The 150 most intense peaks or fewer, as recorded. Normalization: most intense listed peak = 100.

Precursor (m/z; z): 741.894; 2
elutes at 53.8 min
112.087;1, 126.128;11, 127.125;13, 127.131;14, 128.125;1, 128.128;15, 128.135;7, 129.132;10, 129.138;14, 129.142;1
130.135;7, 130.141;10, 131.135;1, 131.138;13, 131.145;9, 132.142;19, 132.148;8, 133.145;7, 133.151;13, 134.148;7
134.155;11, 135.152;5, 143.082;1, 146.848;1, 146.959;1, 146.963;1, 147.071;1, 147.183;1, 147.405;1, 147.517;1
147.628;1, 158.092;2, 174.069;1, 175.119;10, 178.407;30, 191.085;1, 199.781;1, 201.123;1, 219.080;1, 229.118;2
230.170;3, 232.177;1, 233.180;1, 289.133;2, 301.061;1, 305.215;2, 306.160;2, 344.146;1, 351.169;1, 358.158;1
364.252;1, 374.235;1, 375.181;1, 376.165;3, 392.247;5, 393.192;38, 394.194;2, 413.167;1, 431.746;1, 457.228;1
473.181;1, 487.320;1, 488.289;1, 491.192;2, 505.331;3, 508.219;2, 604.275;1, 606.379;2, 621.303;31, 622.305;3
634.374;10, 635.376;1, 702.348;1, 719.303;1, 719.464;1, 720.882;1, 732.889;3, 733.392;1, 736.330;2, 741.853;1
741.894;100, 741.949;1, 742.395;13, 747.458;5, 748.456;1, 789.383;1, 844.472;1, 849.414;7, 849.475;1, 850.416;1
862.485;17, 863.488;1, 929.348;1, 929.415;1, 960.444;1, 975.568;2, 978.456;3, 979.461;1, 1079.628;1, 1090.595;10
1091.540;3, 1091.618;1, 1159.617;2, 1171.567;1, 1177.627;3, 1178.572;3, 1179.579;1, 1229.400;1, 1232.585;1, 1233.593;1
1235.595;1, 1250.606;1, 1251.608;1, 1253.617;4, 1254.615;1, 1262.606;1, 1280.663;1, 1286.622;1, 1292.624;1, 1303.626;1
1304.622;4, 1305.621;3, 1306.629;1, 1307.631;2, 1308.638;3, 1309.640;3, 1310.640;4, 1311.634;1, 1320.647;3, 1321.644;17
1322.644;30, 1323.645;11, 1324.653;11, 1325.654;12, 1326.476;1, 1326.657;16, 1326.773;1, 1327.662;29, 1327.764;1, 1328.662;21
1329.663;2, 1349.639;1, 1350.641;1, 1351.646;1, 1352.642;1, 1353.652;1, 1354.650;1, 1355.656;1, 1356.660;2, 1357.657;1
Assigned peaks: y1 +R (175.119), y2 +M (306.160), y3 +S (393.192), y4 +D (508.219), y5 +L (621.303), y6 +D (736.330), y7 +I (849.414), y8 +E (978.456), y9 +L (1091.540), b1 +(tmtpro)-S (392.247), b2 +L (505.331), b3 +E (634.374), b4 +I (747.458), b5 +D (862.485), b6 +L (975.568), b7 +D (1090.595), b8 +S (1177.627), y1-NH3 (158.092), y2-NH3 (289.133), y3-H2O (375.181), y3-NH3 (376.165), y4-NH3 (491.192), y5-NH3 (604.275), y6-NH3 (719.303), y8-H2O (960.444), b2-H2O (487.320), b5-H2O (844.472), b8-H2O (1159.617), a1 (364.252), a3 (606.379), a4 (719.464), prec-H2O++ (732.889), prec++ (741.894), SM-CO internal (191.085), ID-CO internal (201.123), SM internal (219.080), ID internal (229.118), DLD internal (344.146), EID internal (358.158), IDLD internal (457.228), immonium R-NH3 (112.087), intact tag (305.215), reporter ion (126.128), reporter ion (127.125), reporter ion (127.131), reporter ion (128.125), reporter ion (128.128), reporter ion (128.135), reporter ion (129.132), reporter ion (129.138), reporter ion (129.142), reporter ion (130.135), reporter ion (130.141), reporter ion (131.135), reporter ion (131.138), reporter ion (131.145), reporter ion (132.142), reporter ion (132.148), reporter ion (133.145), reporter ion (133.151), reporter ion (134.148), reporter ion (134.155), reporter ion (135.152), y3 13C (394.194), y5 13C (622.305), b3 13C (635.376), prec-H2O++ 13C (733.392), prec++ 13C (742.395), b4 13C (748.456), y7 13C (850.416), b5 13C (863.488), y8 13C (979.461)
Top hit: (tmtpro)-SLEIDLDSMR (99%)
Modified residues: a TMTpro tag on the N-terminus | Calculated mass: 1481.7720 Da | Share of listed intensity explained: 66% | From protein: Keratin, type I cytoskeletal 18 (KRT18, P05783) | Protein's organism: Homo sapiens

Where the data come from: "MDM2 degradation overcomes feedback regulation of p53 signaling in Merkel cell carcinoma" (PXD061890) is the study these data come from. Organism of origin: Homo sapiens. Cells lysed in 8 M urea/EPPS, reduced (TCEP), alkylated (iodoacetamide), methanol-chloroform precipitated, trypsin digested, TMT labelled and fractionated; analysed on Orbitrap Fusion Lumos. The protease here was trypsin. Spectra from Orbitrap Fusion Lumos, fragmentation method HCD.